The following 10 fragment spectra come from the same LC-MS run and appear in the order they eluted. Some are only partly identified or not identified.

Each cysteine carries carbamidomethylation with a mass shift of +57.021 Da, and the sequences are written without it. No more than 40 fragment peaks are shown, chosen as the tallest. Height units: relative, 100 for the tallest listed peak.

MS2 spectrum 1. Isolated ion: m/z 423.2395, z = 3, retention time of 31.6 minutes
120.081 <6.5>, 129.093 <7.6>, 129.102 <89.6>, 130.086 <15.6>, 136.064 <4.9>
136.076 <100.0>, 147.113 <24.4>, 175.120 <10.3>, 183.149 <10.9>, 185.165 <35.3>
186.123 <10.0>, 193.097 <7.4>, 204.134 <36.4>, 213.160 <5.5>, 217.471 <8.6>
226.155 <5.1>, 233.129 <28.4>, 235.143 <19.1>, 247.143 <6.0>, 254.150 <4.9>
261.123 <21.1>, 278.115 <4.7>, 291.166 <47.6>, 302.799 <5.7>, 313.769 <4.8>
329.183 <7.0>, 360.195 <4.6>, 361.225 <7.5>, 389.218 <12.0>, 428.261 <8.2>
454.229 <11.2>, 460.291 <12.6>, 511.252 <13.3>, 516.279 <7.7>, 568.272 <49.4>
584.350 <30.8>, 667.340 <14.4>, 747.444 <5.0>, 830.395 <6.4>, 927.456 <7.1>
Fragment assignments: 136.076 imm Y | 129.102 y(1)-H2O | 568.272 y(6) | 291.166 y(3) | 204.134 y(2) | 185.165 a(2) | 584.350 b(5)-NH3 | 233.129 internal PY-CO | 147.113 y(1) | 261.123 internal PY | 130.086 y(1)-NH3 | 667.340 y(7) | 511.252 y(5) | 389.218 internal KPY | 454.229 y(4) | 186.123 y(2)-H2O | 927.456 y(9) | 213.160 b(2) | 226.155 internal KP | 278.115 internal GGY
ID: LVKPYVGGYSGK
Certainty: secure
Close rivals: none close
Molecular formula: C60H94N14O16
Monoisotopic mass: 1266.6972 Da
Precursor error: -0.4 ppm
Explained intensity: 78%
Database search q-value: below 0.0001

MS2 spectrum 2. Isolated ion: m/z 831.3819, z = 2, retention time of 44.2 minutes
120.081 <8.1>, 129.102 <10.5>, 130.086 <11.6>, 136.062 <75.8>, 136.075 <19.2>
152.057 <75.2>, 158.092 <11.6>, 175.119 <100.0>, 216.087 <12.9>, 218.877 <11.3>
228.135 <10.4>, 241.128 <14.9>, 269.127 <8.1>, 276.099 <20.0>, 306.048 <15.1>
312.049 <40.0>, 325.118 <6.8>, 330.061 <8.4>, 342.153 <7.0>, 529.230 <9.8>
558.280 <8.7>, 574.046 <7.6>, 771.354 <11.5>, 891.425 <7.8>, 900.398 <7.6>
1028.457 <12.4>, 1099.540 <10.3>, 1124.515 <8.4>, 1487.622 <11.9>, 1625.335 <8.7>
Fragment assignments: 175.119 y(1) | 1028.457 b(8) | 1487.622 b(12) | 158.092 y(1)-NH3 | 771.354 b(6) | 529.230 b(4) | 269.127 b(2)-NH3 | 900.398 b(7)
ID: RENELEEQVMNDR
Certainty: probable
Close rivals: none close
Molecular formula: C65H108N22O27S
Monoisotopic mass: 1660.7475 Da
Precursor error: +1.1 ppm
Explained intensity: 30%
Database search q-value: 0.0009

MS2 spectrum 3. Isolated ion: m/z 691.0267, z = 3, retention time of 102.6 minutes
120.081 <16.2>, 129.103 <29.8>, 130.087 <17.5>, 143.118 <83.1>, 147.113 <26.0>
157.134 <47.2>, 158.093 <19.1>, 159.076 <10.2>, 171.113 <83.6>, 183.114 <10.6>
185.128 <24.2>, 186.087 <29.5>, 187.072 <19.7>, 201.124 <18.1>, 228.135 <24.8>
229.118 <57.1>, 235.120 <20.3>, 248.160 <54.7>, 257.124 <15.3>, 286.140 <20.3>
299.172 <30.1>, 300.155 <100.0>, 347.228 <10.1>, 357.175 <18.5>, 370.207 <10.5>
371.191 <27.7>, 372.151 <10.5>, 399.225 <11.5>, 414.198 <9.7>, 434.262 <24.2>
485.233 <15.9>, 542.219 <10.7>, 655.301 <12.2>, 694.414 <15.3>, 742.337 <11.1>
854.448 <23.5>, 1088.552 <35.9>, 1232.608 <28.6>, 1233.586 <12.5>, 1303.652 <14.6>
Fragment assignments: 300.155 internal AID | 171.113 b(2) | 143.118 a(2) | 229.118 internal ID | 248.160 y(2) | 157.134 internal AI-CO | 1088.552 y(9) | 299.172 internal AIN | 129.103 y(1)-H2O | 186.087 internal NA | 1232.608 y(11) | 371.191 internal AIDA | 147.113 y(1) | 228.135 internal IN | 185.128 internal AI | 434.262 y(4) | 854.448 y(7) | 235.120 internal PH | 187.072 internal DA | 158.093 internal NA-CO | 201.124 internal LS | 130.087 y(1)-NH3 | 120.081 imm F | 694.414 y(6) | 257.124 internal NAA | 1303.652 y(12) | 655.301 internal PHCFL | 399.225 b(4) | 742.337 internal PHCFLS | 542.219 internal PHCF | 183.114 internal LS-H2O | 370.207 internal AINA | 159.076 internal DA-CO | 347.228 y(3) | 414.198 internal DAIN
ID: VAIDAINAAGSPHCFLSVTK
Certainty: secure
Close rivals: none close
Molecular formula: C91H147N25O28S
Monoisotopic mass: 2070.0568 Da
Precursor error: +0.7 ppm
Explained intensity: 93%
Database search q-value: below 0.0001

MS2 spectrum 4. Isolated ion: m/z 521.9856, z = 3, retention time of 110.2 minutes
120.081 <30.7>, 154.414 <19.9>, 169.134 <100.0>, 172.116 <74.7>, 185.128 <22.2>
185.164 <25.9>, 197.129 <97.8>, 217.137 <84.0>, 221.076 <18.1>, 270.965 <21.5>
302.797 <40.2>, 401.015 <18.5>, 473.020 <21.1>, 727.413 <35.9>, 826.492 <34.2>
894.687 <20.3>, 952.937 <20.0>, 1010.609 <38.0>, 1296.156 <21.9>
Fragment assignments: 217.137 a(2) | 1010.609 y(10) | 727.413 y(7) | 826.492 y(8)
ID: MIPVIALVGRPNVGK
Certainty: uncertain
Close rivals: none close

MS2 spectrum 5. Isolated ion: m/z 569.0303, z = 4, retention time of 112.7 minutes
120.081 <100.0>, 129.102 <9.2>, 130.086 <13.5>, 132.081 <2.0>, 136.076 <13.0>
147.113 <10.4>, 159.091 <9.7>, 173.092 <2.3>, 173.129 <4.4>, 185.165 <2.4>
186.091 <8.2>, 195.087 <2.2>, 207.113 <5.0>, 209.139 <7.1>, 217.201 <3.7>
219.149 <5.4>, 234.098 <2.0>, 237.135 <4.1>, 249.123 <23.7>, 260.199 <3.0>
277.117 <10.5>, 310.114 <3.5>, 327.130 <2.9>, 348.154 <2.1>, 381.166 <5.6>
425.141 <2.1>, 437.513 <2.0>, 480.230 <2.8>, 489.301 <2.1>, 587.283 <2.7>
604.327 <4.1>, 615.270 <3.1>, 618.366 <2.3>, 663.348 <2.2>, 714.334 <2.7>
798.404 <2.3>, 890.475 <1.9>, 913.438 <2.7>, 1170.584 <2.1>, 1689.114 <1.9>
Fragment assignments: 120.081 imm F | 249.123 a(2) | 130.086 y(1)-NH3 | 136.076 imm Y | 277.117 b(2) | 147.113 y(1) | 159.091 imm W | 129.102 y(1)-H2O | 209.139 internal HV-CO | 381.166 internal GWH | 237.135 internal HV | 604.327 y(6) | 310.114 internal DGH | 260.199 y(2) | 913.438 y(9) | 798.404 y(8) | 195.087 internal GH | 348.154 b(3) | 425.141 internal DGHD | 1170.584 y(12) | 489.301 y(5)
ID: FEAYGWHVISGIDGHDAASIK
Certainty: probable
Close rivals: none close
Molecular formula: C104H149N27O31
Monoisotopic mass: 2272.0913 Da
Precursor error: +0.4 ppm
Explained intensity: 80%
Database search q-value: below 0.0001

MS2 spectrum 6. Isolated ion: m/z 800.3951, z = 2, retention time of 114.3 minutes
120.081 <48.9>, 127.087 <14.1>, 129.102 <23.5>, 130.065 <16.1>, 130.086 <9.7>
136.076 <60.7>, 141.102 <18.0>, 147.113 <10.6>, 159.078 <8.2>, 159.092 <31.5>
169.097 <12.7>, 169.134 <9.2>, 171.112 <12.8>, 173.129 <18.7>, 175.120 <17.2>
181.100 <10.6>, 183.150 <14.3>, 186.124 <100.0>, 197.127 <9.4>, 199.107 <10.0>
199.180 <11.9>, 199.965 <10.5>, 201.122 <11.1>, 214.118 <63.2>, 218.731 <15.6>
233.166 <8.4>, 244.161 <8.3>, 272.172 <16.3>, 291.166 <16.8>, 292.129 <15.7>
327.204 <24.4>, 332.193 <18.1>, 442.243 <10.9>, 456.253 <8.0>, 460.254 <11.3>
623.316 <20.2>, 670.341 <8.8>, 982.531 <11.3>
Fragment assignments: 186.124 a(2) | 214.118 b(2) | 136.076 imm Y | 120.081 imm F | 327.204 b(3) | 129.102 y(1)-H2O | 623.316 y(5) | 332.193 y(3) | 292.129 internal YQ | 171.112 internal GL | 460.254 y(4) | 442.243 y(4)-H2O | 147.113 y(1) | 130.086 y(1)-NH3
ID: NVLFSDMGLYQGQK
Certainty: probable
Close rivals: none close
Molecular formula: C71H110N18O22S
Monoisotopic mass: 1598.7763 Da
Precursor error: -0.4 ppm
Explained intensity: 58%
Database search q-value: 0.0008

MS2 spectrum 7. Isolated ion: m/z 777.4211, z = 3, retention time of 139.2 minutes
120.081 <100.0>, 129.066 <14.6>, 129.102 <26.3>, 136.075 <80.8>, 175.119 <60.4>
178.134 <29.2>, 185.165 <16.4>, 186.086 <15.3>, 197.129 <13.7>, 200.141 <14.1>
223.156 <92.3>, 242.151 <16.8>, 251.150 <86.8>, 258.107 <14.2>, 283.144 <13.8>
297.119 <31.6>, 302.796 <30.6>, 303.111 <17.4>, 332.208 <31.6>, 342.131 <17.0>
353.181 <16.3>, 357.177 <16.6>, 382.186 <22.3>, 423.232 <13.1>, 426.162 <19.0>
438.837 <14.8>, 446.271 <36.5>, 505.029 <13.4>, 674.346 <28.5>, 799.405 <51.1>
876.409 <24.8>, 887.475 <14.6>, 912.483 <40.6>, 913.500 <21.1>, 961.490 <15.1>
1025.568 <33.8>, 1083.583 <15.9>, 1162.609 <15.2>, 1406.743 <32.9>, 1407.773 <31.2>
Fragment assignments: 120.081 imm F | 223.156 a(2) | 251.150 b(2) | 175.119 y(1) | 799.405 y(7) | 912.483 y(8) | 446.271 y(4) | 1025.568 y(9) | 1406.743 y(12) | 332.208 b(3)-H2O | 382.186 internal PFH | 357.177 internal VEQ | 258.107 internal EQ
ID: HLVEQFGIPFHLISHEGLTR
Certainty: probable
Close rivals: none close
Molecular formula: C108H164N30O28
Monoisotopic mass: 2329.2331 Da
Precursor error: +3.6 ppm
Explained intensity: 52%
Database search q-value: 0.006

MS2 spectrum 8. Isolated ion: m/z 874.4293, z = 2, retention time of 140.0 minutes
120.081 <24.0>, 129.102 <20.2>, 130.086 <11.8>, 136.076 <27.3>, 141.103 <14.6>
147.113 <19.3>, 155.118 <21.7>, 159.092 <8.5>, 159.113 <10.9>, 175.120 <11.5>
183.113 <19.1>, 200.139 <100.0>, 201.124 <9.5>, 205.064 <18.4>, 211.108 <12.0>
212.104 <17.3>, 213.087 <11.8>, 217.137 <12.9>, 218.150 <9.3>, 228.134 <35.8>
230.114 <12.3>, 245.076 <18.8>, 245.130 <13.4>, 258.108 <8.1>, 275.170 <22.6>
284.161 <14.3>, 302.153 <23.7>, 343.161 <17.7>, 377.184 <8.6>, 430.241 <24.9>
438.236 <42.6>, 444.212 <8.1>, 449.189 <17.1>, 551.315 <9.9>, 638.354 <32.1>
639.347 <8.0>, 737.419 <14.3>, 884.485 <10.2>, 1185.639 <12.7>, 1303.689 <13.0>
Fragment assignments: 200.139 a(2) | 438.236 y(4) | 228.134 b(2) | 638.354 y(6) | 136.076 imm Y | 120.081 imm F | 275.170 y(3) | 129.102 y(1)-H2O | 147.113 y(1) | 245.076 internal DE | 343.161 b(3) | 212.104 internal TQ-H2O | 737.419 y(7) | 230.114 internal TQ | 211.108 b(2)-NH3 | 130.086 y(1)-NH3 | 884.485 y(8) | 551.315 y(5) | 201.124 y(2)-NH3 | 218.150 y(2) | 377.184 internal TQF
ID: NIDEYTQFVSIYGAK
Certainty: secure
Close rivals: none close
Molecular formula: C80H118N18O26
Monoisotopic mass: 1746.8465 Da
Precursor error: -1.4 ppm
Explained intensity: 64%
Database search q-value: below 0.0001

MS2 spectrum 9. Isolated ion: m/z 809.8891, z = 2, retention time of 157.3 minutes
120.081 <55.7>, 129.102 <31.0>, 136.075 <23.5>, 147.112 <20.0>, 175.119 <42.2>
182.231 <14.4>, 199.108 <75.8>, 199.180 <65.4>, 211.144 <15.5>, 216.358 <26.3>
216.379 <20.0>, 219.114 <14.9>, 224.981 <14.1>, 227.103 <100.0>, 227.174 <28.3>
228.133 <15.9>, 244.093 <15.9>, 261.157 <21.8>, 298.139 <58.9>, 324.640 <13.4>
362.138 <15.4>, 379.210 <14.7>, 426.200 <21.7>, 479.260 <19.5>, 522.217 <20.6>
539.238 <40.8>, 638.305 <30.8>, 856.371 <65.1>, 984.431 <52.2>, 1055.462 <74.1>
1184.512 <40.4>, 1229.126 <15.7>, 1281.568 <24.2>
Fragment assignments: 227.103 internal PE | 199.108 internal PE-CO | 1055.462 y(9) | 199.180 internal IL-CO | 856.371 y(7) | 298.139 internal PEA | 120.081 imm F | 984.431 y(8) | 175.119 y(1) | 539.238 y(4) | 1184.512 y(10) | 638.305 y(5) | 227.174 internal IL | 1281.568 y(11) | 426.200 internal PEAQ | 522.217 y(4)-NH3 | 211.144 internal LP | 379.210 y(3)
ID: (pyro)-QILPEAQSMVCGFR
Certainty: secure
Close rivals: none close
Molecular formula: C70H111N19O21S2
Monoisotopic mass: 1617.7643 Da
Precursor error: -0.4 ppm
Explained intensity: 75%
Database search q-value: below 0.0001

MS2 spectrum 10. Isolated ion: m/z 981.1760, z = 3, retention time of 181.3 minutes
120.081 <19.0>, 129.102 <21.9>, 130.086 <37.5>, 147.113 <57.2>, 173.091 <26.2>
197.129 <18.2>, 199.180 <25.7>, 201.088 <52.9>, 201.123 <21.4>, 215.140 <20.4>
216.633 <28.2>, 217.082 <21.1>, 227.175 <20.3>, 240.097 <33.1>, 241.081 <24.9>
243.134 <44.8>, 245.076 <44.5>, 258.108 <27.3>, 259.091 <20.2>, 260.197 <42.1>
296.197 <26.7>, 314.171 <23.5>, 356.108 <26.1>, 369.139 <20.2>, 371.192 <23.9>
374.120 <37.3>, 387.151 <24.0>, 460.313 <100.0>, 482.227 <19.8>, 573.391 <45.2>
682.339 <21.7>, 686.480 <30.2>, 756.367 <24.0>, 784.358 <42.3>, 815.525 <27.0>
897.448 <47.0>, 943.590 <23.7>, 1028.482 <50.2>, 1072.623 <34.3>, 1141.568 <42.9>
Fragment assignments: 460.313 y(4) | 147.113 y(1) | 201.088 b(2) | 1028.482 b(9) | 897.448 b(8) | 573.391 y(5) | 243.134 internal EI | 245.076 internal ED | 1141.568 b(10) | 784.358 b(7) | 260.197 y(2) | 130.086 y(1)-NH3 | 374.120 internal EDE | 1072.623 y(9) | 240.097 internal EQ-H2O | 686.480 y(6) | 258.108 internal EQ | 815.525 y(7) | 173.091 a(2) | 356.108 internal EDE-H2O | 199.180 internal LL-CO | 241.081 internal EE-H2O | 387.151 internal EQE | 756.367 a(7) | 371.192 internal LEQ | 943.590 y(8) | 314.171 b(3) | 129.102 y(1)-H2O | 201.123 internal IS | 217.082 internal ED-CO | 215.140 internal EI-CO | 227.175 internal LL | 259.091 internal EE | 369.139 internal EQE-H2O | 120.081 imm F
ID: AEIFEGHIMLLEDEELEQEIISLIK
Certainty: secure
Close rivals: none close
Molecular formula: C132H213N29O44S
Monoisotopic mass: 2940.5042 Da
Precursor error: +0.7 ppm
Explained intensity: 91%
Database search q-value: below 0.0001

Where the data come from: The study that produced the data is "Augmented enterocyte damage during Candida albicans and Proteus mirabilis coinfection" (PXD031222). Organisms in this study: Candida albicans and Proteus mirabilis HI4320. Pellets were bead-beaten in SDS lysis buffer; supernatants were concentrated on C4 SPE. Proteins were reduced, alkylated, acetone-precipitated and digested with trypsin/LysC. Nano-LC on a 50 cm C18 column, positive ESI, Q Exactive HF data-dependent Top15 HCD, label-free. Recorded for this sample: strain: HI4320; medium: KBM cell culture medium; treatment: none (unconditioned medium); time: 5 h. Cleaved with trypsin. Instrument = Q Exactive HF.